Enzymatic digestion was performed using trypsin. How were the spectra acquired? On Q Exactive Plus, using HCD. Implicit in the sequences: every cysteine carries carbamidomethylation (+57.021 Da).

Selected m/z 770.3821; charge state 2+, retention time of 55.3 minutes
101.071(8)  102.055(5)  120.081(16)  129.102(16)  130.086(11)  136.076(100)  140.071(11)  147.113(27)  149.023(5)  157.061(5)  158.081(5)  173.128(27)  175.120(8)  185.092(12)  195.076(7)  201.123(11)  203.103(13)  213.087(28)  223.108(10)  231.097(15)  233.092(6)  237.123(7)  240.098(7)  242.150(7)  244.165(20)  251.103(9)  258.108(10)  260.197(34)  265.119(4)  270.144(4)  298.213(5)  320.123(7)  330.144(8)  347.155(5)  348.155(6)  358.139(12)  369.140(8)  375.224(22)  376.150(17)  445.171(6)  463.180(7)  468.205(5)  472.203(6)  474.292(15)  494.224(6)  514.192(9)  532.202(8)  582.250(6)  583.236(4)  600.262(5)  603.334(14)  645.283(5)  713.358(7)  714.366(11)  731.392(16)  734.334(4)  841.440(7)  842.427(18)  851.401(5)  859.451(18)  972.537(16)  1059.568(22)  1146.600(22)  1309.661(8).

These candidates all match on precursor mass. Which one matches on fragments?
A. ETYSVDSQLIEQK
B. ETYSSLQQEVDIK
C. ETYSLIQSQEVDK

B - ETYSSLQQEVDIK.

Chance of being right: 99%
Assigned peaks: 147.113 is y1 +K, 260.197 is y2 +I, 375.224 is y3 +D, 474.292 is y4 +V, 603.334 is y5 +E, 731.392 is y6 +Q, 859.451 is y7 +Q, 972.537 is y8 +L, 1059.568 is y9 +S, 1146.600 is y10 +S, 1309.661 is y11 +Y, 231.097 is b2 +ET, 129.102 is y1-H2O, 130.086 is y1-NH3, 714.366 is y6-NH3, 841.440 is y7-H2O, 842.427 is y7-NH3, 213.087 is b2-H2O, 376.150 is b3-H2O, 463.180 is b4-H2O, 102.055 is a1, 203.103 is a2, 173.128 is SL-CO internal, 201.123 is SL internal, 223.108 is YS-CO internal, 233.092 is YS-H2O internal, 237.123 is TY-CO internal, 240.098 is QE-H2O internal, 242.150 is LQ internal, 251.103 is YS internal, 258.108 is QE internal, 265.119 is TY internal, 472.203 is QEVD internal, 101.071 is imm Q, 136.076 is imm Y